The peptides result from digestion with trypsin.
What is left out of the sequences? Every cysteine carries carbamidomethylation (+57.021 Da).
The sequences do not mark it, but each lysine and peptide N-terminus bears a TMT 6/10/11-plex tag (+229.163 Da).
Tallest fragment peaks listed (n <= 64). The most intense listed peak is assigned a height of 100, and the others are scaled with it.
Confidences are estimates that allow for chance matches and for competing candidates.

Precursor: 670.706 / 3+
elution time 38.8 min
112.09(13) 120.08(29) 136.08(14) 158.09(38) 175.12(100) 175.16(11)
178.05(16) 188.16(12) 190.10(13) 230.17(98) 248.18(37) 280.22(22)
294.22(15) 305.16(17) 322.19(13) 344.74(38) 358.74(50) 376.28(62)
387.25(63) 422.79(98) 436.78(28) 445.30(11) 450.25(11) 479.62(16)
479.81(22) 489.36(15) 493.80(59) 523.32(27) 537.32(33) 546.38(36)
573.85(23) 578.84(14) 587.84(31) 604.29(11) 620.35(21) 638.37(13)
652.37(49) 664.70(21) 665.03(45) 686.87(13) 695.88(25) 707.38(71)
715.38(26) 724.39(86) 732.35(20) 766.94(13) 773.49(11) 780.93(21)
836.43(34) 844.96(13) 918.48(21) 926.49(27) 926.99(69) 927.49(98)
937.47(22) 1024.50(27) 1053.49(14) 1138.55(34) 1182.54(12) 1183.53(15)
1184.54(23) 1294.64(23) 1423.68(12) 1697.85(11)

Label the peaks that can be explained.
immonium R-NH3 = 112.09, immonium F = 120.08, y1-NH3 = 158.09, y1 = 175.12, cleaved tag = 230.17, b1++ = 294.22, y2-NH3 = 305.16, y2 = 322.19, b2++ = 358.74, b3++ = 387.25, b4++ = 436.78, y3 = 450.25, b5++ = 493.80, b6++ = 537.32, b7-H2O++ = 578.84, b7++ = 587.84, y5 = 620.35, b8++ = 652.37, parent-H2O+++ = 664.70, parent-NH3+++ = 665.03, b9-H2O++ = 686.87, b9++ = 695.88, y6 = 707.38, b10-H2O++ = 715.38, b10++ = 724.39, b3 = 773.49, b11++ = 780.93, y7 = 836.43, b12++ = 844.96, y8 = 937.47, y9 = 1024.50, y10 = 1138.55, y12 = 1294.64, y13 = 1423.68

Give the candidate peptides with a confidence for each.
* KEGVNSTESGLQFR: very strong

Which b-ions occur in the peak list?
b1, b2, b3, b4, b5, b6, b7, b8, b9, b10, b11 and b12.